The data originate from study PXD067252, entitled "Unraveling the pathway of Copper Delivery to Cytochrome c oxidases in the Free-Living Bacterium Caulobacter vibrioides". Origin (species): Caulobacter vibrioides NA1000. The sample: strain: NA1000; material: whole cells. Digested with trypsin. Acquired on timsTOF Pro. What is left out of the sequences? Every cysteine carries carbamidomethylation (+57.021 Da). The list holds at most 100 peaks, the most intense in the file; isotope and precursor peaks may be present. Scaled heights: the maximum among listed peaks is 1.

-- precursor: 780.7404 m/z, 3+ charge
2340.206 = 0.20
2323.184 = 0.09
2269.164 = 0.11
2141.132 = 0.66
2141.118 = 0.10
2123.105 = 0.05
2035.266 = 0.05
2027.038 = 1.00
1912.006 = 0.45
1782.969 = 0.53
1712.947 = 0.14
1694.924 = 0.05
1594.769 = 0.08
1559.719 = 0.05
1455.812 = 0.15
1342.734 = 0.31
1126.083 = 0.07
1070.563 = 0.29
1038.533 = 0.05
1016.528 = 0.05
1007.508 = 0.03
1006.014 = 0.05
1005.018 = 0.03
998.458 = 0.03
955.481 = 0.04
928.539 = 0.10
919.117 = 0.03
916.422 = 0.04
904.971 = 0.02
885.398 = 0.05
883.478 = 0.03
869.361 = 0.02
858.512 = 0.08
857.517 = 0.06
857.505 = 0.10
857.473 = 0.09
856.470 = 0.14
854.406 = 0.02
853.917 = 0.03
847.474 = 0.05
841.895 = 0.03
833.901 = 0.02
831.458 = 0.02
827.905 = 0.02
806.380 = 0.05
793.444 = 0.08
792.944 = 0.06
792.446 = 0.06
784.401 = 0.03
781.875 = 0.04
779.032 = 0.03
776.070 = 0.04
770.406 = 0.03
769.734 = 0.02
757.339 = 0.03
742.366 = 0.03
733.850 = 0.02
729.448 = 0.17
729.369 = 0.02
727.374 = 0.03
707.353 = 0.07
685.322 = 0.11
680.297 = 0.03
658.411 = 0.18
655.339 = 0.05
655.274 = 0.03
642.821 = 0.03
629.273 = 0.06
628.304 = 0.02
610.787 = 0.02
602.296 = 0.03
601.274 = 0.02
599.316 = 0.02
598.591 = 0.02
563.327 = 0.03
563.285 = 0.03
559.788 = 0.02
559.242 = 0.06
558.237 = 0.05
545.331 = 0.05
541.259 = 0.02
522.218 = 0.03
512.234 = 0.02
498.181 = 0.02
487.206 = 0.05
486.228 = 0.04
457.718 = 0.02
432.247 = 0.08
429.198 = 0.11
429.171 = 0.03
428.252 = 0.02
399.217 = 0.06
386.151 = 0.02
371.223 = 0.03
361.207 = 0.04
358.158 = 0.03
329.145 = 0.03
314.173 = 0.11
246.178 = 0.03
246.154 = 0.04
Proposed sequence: AELDEAQQLREEAQALLADVK
Match probability: 99%
Other possibilities: none in contention
Modified residues: none | Molecular formula: C99H166N28O37 | Precursor mass error: +1.1 ppm | Bond coverage: 17 of 20 | Protein match: ATP synthase subunit b (atpF, Q9AB66) | Species: Caulobacter vibrioides | Observed mass: 2339.199 Da | Stretches of unproven order: R10-E12, V20-K21
Peak identities: {"246.178": "y2", "314.173": "b3", "329.145": "EAQ internal", "358.158": "ELD internal", "361.207": "y3", "429.198": "b4", "432.247": "y4", "486.228": "REEA internal", "487.206": "ELDE internal", "545.331": "y5", "558.237": "b5", "629.273": "b6", "658.411": "y6", "729.448": "y7", "733.850": "b13-NH3 2+", "742.366": "b13 2+", "757.339": "b7", "792.446": "y14 2+", "792.944": "y14 2+ iso1", "793.444": "y14 2+ iso2", "806.380": "b14 2+", "841.895": "b15 2+", "847.474": "y15-H2O 2+", "856.470": "y15 2+", "857.505": "y8", "858.512": "y8 iso1", "883.478": "y16-NH3 2+", "885.398": "b8", "928.539": "y9", "1005.018": "y18-H2O 2+", "1070.563": "y19 2+", "1126.083": "y20-H2O 2+", "1342.734": "y12", "1455.812": "y13", "1694.924": "y15-NH3", "1782.969": "y16", "1912.006": "y17", "2027.038": "y18", "2123.105": "y19-NH3", "2269.164": "y20", "2340.206": "precursor"}